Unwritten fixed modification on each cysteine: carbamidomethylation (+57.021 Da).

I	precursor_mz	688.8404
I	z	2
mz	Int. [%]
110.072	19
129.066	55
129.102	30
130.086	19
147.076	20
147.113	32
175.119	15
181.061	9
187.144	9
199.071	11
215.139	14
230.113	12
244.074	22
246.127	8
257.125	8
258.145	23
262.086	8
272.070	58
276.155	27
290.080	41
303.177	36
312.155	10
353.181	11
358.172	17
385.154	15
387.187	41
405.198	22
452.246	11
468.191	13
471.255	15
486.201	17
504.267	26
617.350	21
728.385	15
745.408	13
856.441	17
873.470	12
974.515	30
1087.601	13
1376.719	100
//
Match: ECLTQQLVEEK
P(correct): 0.99
PTMs: only the fixed ones; Molecular formula: C57H97N15O22S; Calculated monoisotopic mass: 1375.6653 Da; Mass error: +0.7 ppm; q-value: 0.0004
Assignments: 147.113 y1+, 276.155 y2+, 405.198 y3+, 504.267 y4+, 617.350 y5+, 745.408 y6+, 873.470 y7+, 974.515 y8+, 1087.601 y9+, 290.080 b2+, 129.102 y1-H2O+, 130.086 y1-NH3+, 258.145 y2-H2O+, 387.187 y3-H2O+, 728.385 y6-NH3+, 856.441 y7-NH3+, 272.070 b2-H2O+, 385.154 b3-H2O+, 486.201 b4-H2O+, 262.086 a2+, 187.144 internal-LT-CO, 215.139 internal-LT, 230.113 internal-TQ, 257.125 internal-QQ, 358.172 internal-TQQ, 471.255 internal-LTQQ

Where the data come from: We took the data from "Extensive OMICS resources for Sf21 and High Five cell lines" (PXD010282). The study's record names Spodoptera frugiperda and Trichoplusia ni. Digestion was done with trypsin. Fragment peaks have been charge-reduced to 1+ wherever their charge could be determined.